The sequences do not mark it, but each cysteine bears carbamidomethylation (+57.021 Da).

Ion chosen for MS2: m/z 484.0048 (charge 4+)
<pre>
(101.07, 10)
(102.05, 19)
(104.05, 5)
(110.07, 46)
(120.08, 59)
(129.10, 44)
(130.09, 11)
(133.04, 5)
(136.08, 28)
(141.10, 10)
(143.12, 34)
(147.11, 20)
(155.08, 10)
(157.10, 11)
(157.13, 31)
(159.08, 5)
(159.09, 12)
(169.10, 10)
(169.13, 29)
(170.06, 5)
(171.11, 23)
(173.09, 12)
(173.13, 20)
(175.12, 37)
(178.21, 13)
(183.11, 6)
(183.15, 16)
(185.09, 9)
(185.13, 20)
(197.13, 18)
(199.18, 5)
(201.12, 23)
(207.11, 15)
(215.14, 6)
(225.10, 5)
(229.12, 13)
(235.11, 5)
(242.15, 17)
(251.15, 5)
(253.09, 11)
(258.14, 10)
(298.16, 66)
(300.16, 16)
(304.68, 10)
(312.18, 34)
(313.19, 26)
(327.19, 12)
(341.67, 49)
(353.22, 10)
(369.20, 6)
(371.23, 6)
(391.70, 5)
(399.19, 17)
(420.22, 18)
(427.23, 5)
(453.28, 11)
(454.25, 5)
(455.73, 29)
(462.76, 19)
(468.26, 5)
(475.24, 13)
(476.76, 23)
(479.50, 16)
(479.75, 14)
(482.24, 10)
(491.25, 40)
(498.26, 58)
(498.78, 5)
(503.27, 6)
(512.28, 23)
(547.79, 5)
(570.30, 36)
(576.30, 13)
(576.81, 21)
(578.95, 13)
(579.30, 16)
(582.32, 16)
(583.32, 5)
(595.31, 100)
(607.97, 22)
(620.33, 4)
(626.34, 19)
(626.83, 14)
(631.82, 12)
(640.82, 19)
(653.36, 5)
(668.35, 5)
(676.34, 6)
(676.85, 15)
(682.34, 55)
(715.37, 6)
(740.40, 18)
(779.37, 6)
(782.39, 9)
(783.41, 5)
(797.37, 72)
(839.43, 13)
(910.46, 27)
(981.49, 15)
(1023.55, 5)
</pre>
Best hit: PVKQEAEGLALDSPWHR
Reliability: 99%
Formula: C86H133N25O26; Calculated monoisotopic mass: 1931.9854 Da; Intensity explained: 65%; Cleavages seen: 14 of 16; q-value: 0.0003; Neutral mass: 1931.990 Da; Order taken from the database: P1-V2, K3-Q4
Fragment annotation: {"y1": 175.12, "y2": 312.18, "y3": 498.26, "y4": 595.31, "y4++": 298.16, "y5": 682.34, "y5++": 341.67, "y6": 797.37, "y6++": 399.19, "y7": 910.46, "y7++": 455.73, "y8": 981.49, "y8++": 491.25, "y9++": 547.79, "y10++": 576.30, "y11++": 640.82, "y12++": 676.34, "b2": 197.13, "b4": 453.28, "b5": 582.32, "b6": 653.36, "b6++": 327.19, "b7++": 391.70, "b8": 839.43, "b8++": 420.22, "b9++": 476.76, "b10": 1023.55, "b10++": 512.28, "b12++": 626.34, "y8-H2O++": 482.24, "y11-H2O++": 631.82, "b10-H2O++": 503.27, "a2": 169.13, "parent-H2O++++": 479.50, "parent-NH3++++": 479.75, "internal GL-CO": 143.12, "internal SP-CO": 157.10, "internal LA-CO": 157.13, "internal GL": 171.11, "internal SP": 185.09, "internal LA": 185.13, "internal LD-CO": 201.12, "internal LD": 229.12, "internal GLA": 242.15, "internal EGL": 300.16, "immonium Q": 101.07, "immonium E": 102.05, "immonium H": 110.07, "immonium W": 159.09, "b12++ isotope": 626.83}

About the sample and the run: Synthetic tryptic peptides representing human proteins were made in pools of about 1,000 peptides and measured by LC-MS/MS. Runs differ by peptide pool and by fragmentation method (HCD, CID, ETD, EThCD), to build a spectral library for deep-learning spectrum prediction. Sample conditions: run type: standard; material: synthetic tryptic peptide pool. Instrument and fragmentation method: Orbitrap Fusion ETD, HCD. Origin: chemical peptide synthesis.